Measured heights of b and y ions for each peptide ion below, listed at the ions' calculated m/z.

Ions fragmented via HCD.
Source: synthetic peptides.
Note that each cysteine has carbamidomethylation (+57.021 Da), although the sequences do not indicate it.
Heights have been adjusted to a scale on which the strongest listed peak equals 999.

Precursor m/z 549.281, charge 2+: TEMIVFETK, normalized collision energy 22
147.113		50 <y1>
231.098		749 <b2>
248.160		50 <y2>
362.138		230 <b3>
377.203		30 <y3>
434.236		110 <y7++>
475.222		130 <b4>
498.757		30 <y8++>
524.271		170 <y4>
574.291		40 <b5>
623.340		370 <y5>
721.359		10 <b6>
736.424		310 <y6>
867.464		999 <y7>
996.507		30 <y8>

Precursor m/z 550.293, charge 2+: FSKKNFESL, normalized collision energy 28
132.102		290 <y1>
219.134		999 <y2>
235.108		270 <b2>
433.243		320 <y7++>
441.229		430 <b7++>
476.759		519 <y8++>
484.745		929 <b8++>
491.298		70 <b4>
605.341		130 <b5>
737.383		260 <y6>
752.409		160 <b6>
865.478		420 <y7>
881.452		709 <b7>
952.510		310 <y8>
968.484		150 <b8>

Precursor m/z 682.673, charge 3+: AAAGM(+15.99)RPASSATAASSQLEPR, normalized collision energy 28
143.081		150 <b2>
175.119		20 <y1>
214.119		60 <b3>
272.172		839 <y2>
321.682		20 <y5++>
365.198		20 <y6++>
401.214		300 <y3>
408.714		20 <y7++>
415.203		30 <b9++>
444.233		60 <y8++>
458.719		130 <b10++>
479.751		10 <y9++>
494.237		140 <b11++>
514.298		350 <y4>
544.761		480 <b12++>
574.277		60 <b6>
580.280		400 <b13++>
615.798		180 <b14++>
642.357		260 <y5>
659.314		100 <b15++>
671.329		90 <b7>
702.830		30 <b16++>
729.389		509 <y6>
742.366		90 <b8>
766.860		50 <b17++>
814.921		70 <y16++>
816.421		999 <y7>
823.402		100 <b18++>
829.398		90 <b9>
887.458		909 <y8>
916.431		60 <b10>
916.950		110 <y18++>
952.468		170 <y19++>
958.495		330 <y9>
987.468		210 <b11>
1059.543		210 <y10>
1088.515		120 <b12>
1159.552		100 <b13>
1230.590		50 <b14>

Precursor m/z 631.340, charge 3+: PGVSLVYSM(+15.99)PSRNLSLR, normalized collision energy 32
155.081		999 <b2>
175.119		139 <y1>
254.150		418 <b3>
341.182		174 <b4>
454.266		151 <b5>
471.778		58 <y8++>
545.295		35 <y9++>
553.334		58 <b6>
588.811		139 <y10++>
602.362		12 <y5>
670.343		488 <y11++>
719.877		604 <y12++>
776.419		279 <y13++>
819.935		929 <y14++>
869.469		267 <y15++>
897.980		569 <y16++>